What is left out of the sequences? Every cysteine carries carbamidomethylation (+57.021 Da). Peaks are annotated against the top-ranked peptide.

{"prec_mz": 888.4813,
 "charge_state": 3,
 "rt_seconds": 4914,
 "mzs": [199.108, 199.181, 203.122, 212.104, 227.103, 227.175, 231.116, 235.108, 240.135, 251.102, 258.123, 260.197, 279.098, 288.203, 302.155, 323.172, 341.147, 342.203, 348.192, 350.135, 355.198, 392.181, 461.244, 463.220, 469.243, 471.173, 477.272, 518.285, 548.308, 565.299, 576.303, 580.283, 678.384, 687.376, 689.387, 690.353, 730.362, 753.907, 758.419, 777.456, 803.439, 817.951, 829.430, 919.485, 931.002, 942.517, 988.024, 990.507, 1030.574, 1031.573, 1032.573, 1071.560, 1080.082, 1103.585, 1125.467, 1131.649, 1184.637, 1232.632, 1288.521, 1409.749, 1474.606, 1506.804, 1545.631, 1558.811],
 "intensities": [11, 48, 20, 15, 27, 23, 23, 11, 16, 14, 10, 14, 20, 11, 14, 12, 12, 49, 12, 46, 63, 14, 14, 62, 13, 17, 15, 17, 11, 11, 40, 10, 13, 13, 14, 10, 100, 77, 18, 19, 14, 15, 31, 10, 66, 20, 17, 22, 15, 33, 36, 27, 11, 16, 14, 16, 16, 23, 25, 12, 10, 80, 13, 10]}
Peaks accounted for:
- 260.197: y2 +LK
- 518.285: y4 +EE
- 730.362: y6 +PD
- 829.430: y7 +V
- 942.517: y8 +I
- 1071.560: y9 +E
- 1184.637: y10 +I
- 1409.749: y12 +PQ
- 1506.804: y13 +P
- 753.907: y13^2+
- 817.951: y14^2+ +K
- 931.002: y16^2+ +PE
- 988.024: y17^2+ +N
- 1080.082: y19^2+ +AL
- 227.175: b2 +II
- 342.203: b3 +D
- 576.303: b5 +YA
- 689.387: b6 +L
- 199.181: a2
- 548.308: a5
- 199.108: internal PE-CO
- 212.104: internal NP
- 227.103: internal PE
- 235.108: internal YA
- 251.102: internal DY-CO
- 279.098: internal DY
- 323.172: internal PPQ
- 341.147: internal NPE
- 348.192: internal YAL
- 350.135: internal DYA
- 355.198: internal PEK
- 392.181: internal IDY
- 463.220: internal IDYA
- 469.243: internal NPEK
- 471.173: internal PDEE
- 565.299: internal PPQIE
- 678.384: internal PPQIEI
Putative peptide: IIDYALNPEKPPQIEIVPDEELK
Estimated probability: 50%
Other possibilities: IIDYALNPEKPPQLEIVPDEELK (prob. 50%)
The sequence fits with Ile and with Leu.

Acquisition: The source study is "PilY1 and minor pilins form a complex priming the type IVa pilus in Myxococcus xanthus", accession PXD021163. The sample was prepared from Myxococcus xanthus DK 1622. Digestion of the proteins employed trypsin. Acquisition was done on Q Exactive.